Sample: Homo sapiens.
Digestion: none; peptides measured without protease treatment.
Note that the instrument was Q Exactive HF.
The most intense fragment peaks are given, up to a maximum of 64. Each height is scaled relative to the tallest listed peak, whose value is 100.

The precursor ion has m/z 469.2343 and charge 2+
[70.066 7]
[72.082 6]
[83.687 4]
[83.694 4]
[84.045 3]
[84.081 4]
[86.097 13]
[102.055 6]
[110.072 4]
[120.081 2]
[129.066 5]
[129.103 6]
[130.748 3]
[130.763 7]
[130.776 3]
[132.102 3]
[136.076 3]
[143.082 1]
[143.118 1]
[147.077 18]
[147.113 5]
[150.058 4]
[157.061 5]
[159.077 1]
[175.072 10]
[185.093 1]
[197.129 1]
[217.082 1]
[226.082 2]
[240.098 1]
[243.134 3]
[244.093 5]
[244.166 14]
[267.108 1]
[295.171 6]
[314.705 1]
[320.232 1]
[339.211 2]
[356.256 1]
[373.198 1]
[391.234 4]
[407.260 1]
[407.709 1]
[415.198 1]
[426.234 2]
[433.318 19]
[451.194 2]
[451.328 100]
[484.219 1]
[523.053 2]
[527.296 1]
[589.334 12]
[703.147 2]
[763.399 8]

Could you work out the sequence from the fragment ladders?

Precursor neutral mass is 936.454 Da (m/z 469.2343, charge state 2+).

From the C-terminus, the y series, with water plus one proton (19.018) as its origin:
y1 147.113: +128.095 = K
y2 244.166: +97.053 = P
y3 391.234: +147.068 = F
y5 589.334: +198.100 = maybe P + T; order not shown
y7 763.399: +174.065 = maybe A + C, or S + S; order not shown
Last y ion to whole peptide (MH+): 174.06 = maybe A + C, or S + S; order not shown

These singly charged ions give only part of the sequence: [gap 174.06][gap 174.065][gap 198.100]FPK.

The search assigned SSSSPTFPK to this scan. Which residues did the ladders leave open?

174.06 Da is SS, whose residues add up to 174.064.
174.065 Da is SS, whose residues add up to 174.064.
198.100 Da is PT, whose residues add up to 198.100.
The peptide's calculated mass is 936.455 Da.

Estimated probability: 99%
Ions assigned: P immonium (70.066), K-NH3 immonium (84.081), F immonium (120.081), y1-H2O+ (129.103), a2+ (147.077), y1+ (147.113), b2-H2O+ (157.061), b2+ (175.072), b3-H2O+ (244.093), y2+ (244.166), y5++ (295.171), y7-H2O++ (373.198), y3+ (391.234), y5+ (589.334), y7+ (763.399)